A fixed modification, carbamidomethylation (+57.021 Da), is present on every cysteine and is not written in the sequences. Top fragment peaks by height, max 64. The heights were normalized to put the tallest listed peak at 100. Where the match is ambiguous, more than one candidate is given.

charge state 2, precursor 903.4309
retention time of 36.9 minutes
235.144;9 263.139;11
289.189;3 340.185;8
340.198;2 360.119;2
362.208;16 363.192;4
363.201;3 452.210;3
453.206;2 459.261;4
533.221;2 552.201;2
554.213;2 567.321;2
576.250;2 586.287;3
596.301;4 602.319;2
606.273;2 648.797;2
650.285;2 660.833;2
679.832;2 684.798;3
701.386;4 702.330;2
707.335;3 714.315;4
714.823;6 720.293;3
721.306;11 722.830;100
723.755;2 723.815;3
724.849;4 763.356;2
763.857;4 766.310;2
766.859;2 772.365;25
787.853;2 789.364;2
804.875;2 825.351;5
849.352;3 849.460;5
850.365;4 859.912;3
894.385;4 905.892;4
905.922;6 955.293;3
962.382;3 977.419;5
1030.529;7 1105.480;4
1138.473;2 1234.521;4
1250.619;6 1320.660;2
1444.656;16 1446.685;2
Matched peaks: 363.192 = y3 | 606.273 = y5 | 721.306 = y6 | 849.352 = y7 | 977.419 = y8 | 1105.480 = y9 | 1234.521 = y10 | 1444.656 = y12 | 722.830 = y12(2+) | 772.365 = y13(2+) | 263.139 = b2 | 362.208 = b3 | 459.261 = b4 | 701.386 = b6 | 714.315 = y12-17(2+) | 763.356 = y13-18(2+) | 763.857 = y13-17(2+) | 235.144 = a2 | 340.185 = internal PLE | 596.301 = internal PLEQQ | 714.823 = y12-17(2+) M+1
Top hit: YVVPLEQQQDNESEK [70%]; else YVVPIEQQQDNESEK [30%]

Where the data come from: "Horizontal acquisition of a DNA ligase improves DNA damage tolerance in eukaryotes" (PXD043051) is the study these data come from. The sample derives from Adineta vaga. Recorded for this sample: material: whole animal soluble protein extract. Digestion of the proteins employed trypsin. Spectra were acquired on timsTOF Pro.